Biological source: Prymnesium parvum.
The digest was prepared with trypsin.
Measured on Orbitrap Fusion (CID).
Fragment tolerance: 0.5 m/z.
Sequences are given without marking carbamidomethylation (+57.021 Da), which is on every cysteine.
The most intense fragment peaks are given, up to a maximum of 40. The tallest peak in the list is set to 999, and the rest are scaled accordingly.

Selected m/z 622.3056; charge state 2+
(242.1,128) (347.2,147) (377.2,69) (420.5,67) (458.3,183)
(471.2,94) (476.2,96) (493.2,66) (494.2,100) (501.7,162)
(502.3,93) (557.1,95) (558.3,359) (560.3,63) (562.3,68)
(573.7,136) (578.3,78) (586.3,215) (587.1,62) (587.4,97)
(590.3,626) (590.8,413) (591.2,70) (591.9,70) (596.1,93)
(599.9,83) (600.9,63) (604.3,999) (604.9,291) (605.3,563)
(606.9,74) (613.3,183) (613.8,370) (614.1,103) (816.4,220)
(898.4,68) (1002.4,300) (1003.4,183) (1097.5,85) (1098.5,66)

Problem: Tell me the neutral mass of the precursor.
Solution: The m/z less the proton mass (1.00728), all multiplied by 2, is 1242.597 Da.

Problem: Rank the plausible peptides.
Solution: LQGEGHQM[Oxidation]SIK - 98%

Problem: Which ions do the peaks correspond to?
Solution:
604.3 b6-18
613.8 precursor-18^2
1002.4 y9
816.4 y7
1003.4 y9+i
501.7 y9^2
347.2 y3
242.1 b2
494.2 y4
476.2 y4-18
1097.5 b10
1098.5 b10+i

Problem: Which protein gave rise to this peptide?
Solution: Methyltransferase type 11 domain-containing protein (AB1Y20_001905, A0AB34J6E6), residues 270 to 280.

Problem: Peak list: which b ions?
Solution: b2 and b10.

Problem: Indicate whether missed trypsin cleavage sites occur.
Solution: No missed sites.

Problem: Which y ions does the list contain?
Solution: y3, y4, y7 and y9.